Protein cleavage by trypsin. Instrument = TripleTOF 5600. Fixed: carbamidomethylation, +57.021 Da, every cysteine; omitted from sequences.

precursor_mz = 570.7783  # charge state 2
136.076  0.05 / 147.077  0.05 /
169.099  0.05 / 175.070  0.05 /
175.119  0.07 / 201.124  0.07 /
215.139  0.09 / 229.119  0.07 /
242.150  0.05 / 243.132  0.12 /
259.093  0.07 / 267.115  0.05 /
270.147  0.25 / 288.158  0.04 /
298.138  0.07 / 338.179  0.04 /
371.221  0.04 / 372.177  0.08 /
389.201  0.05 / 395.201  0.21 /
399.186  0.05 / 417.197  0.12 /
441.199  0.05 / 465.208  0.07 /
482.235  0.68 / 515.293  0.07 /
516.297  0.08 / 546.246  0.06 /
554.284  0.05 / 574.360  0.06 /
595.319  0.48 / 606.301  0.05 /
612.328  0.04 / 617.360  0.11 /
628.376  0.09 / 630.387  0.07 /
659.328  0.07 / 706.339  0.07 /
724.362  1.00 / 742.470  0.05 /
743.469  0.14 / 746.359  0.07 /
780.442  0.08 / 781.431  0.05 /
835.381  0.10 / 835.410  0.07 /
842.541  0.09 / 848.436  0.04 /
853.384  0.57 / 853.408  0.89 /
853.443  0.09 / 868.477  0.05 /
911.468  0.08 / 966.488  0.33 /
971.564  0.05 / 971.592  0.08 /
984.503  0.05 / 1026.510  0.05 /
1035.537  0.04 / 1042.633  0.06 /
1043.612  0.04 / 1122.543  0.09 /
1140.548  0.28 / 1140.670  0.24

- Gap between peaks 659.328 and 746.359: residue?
  The spacing comes out at 87.031. That corresponds to serine (S), residue mass 87.032.

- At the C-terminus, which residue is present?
  That is arginine (R).

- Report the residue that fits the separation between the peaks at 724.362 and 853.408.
  The peaks are 129.046 apart, matching glutamate (E) with residue mass 129.043.

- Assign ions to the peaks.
  136.076 is Imm-Y, 147.077 is a2, 175.070 is b2, 175.119 is y1, 201.124 is int. SL, 215.139 is int. LE-CO, 243.132 is int. LE, 259.093 is int. EE, 270.147 is b3-H2O, 288.158 is b3, 338.179 is y2, 372.177 is int. LEE, 389.201 is a4, 395.201 is y3, 399.186 is b4-H2O, 417.197 is b4, 465.208 is y4-NH3, 482.235 is y4, 546.246 is b5, 595.319 is y5, 659.328 is b6, 706.339 is y6-H2O, 724.362 is y6, 746.359 is b7, 835.381 is y7-H2O, 853.408 is y7, 966.488 is y8, 1140.548 is p

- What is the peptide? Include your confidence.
  SSLEELSGYR (99%)